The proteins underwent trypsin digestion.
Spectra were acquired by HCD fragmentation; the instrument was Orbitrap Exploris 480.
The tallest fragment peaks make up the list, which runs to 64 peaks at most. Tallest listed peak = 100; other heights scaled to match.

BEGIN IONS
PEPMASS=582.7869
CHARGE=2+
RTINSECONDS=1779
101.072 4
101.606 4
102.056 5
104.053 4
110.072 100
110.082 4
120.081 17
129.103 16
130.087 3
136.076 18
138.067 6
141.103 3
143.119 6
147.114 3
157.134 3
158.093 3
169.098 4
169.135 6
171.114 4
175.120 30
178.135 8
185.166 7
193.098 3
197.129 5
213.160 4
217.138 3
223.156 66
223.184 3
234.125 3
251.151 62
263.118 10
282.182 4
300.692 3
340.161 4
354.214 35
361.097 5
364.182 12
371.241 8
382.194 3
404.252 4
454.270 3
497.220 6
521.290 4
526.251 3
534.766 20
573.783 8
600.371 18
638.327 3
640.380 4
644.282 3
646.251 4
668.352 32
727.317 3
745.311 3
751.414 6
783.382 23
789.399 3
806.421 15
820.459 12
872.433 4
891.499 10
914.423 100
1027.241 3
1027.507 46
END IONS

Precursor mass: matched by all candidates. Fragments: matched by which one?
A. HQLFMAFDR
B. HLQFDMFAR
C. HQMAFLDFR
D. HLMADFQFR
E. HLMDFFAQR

HLMDFFAQR, option E. Compare the matched b and y ions: 2 for A, 4 for B, 2 for C, 6 for D and 9 for E.

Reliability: almost certain
Ion assignments: imm Q (101.072), imm M (104.053), imm H (110.072), imm F (120.081), y1-NH3 (158.093), y1 (175.120), a2 (223.156), b2 (251.151), b3-H2O (364.182), b3 (382.194), b4 (497.220), y4 (521.290), prec-H2O++ (573.783), y5 (668.352), y6 (783.382), y7 (914.423), y8 (1027.507)